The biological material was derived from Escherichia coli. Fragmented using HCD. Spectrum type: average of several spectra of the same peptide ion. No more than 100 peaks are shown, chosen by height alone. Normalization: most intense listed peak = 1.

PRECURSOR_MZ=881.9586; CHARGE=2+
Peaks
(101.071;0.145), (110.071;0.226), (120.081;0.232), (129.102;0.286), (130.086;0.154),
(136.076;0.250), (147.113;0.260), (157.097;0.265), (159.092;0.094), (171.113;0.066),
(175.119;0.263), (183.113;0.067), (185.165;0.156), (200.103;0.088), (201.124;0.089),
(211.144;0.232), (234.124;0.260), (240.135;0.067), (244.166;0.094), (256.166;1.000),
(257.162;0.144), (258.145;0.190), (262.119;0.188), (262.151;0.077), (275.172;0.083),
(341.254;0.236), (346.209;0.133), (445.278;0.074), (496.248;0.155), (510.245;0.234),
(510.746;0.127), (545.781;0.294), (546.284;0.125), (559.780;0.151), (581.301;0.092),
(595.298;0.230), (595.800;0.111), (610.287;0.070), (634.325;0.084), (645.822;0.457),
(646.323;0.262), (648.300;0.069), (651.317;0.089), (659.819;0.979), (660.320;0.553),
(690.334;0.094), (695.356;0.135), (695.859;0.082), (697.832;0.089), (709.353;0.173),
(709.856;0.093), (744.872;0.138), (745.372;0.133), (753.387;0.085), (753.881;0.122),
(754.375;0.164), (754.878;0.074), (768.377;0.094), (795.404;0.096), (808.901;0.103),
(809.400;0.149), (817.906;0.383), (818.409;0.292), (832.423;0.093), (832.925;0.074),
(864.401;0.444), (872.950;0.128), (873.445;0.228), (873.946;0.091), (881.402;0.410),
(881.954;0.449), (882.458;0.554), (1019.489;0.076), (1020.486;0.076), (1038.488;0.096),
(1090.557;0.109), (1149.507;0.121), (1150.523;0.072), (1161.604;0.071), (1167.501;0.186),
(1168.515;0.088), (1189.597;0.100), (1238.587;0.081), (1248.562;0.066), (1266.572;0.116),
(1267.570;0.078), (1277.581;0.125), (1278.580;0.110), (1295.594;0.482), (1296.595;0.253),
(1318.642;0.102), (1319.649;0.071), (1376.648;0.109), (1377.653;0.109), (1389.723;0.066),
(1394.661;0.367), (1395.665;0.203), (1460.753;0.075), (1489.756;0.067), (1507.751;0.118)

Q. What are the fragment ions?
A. y1 (147.11) | y2 (275.17) | y3 (346.21) | y4 (445.28) | y11 (1238.59) | y12 (1295.59) | y12^2 (648.30) | y13 (1394.66) | y13^2 (697.83) | y14 (1507.75) | y14^2 (754.38) | y16^2 (832.42) | b2 (157.10) | b3 (256.17) | b10 (1019.49) | b12 (1189.60) | b13 (1318.64) | y1-17 (130.09) | y2-18 (257.16) | y2-17 (258.15) | y12-18 (1277.58) | y13-18 (1376.65) | y13-17 (1377.65) | y14-18 (1489.76) | y15-17^2 (795.40) | a2 (129.10) | a12 (1161.60) | p-18^2 (872.95) | p-17^2 (873.45) | p^2 (881.95) | Q immonium (101.07) | y14^2 iso1 (754.88) | y16^2 iso1 (832.93) | p-17^2 iso1 (873.95) | p^2 iso1 (882.46) | b10 iso1 (1020.49) | y12-18 iso1 (1278.58) | y12 iso1 (1296.60) | b13 iso1 (1319.65) | y13 iso1 (1395.67)

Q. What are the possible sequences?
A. VGVIVGAEQQVAEVAQK + a potassium ion in place of a proton (+37.956 Da) (site open)
Estimated confidence: 99%